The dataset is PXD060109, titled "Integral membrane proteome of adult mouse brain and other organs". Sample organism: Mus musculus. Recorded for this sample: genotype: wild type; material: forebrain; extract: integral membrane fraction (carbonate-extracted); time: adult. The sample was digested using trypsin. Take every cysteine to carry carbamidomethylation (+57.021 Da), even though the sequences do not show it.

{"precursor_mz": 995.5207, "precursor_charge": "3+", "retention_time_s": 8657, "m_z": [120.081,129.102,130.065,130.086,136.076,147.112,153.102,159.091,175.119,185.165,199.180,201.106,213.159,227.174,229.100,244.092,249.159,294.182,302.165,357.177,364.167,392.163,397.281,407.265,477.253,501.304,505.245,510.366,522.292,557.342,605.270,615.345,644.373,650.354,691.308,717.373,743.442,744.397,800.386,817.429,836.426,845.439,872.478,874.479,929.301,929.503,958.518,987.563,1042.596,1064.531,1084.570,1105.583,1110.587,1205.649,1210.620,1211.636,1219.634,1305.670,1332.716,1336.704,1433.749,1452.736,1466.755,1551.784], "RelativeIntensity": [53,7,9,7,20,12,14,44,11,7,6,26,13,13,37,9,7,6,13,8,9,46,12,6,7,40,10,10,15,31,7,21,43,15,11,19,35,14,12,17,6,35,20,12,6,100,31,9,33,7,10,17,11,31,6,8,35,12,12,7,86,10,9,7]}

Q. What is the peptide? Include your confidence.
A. LLIGIFCGLCTGFVPMYIGEVSPTALR 0.99

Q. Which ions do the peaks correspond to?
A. 120.081 = Imm-F; 136.076 = Imm-Y; 175.119 = y1; 199.180 = a2; 201.106 = PM-CO internal; 227.174 = b2; 229.100 = PM internal; 357.177 = SPTA internal; 392.163 = PMY internal; 397.281 = b4; 505.245 = PMYI internal; 510.366 = b5; 557.342 = y5; 644.373 = y6; 691.308 = PMYIGE internal; 717.373 = y13^2; 743.442 = y7; 872.478 = y8; 874.479 = b8; 929.503 = y9; 987.563 = b9; 1042.596 = y10; 1205.649 = y11; 1305.670 = b12; 1336.704 = y12; 1433.749 = y13; 1452.736 = b13; 1551.784 = b14

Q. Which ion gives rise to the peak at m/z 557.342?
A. mz=557.342; ion=y5; description=the last 5 residues (PTALR), charge 1+

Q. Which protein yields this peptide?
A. Solute carrier family 2, facilitated glucose transporter member 3 (Slc2a3, P32037), residues 125 to 151.

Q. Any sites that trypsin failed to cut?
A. There are none.

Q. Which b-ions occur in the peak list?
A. b2, b4, b5, b8, b9, b12, b13 and b14.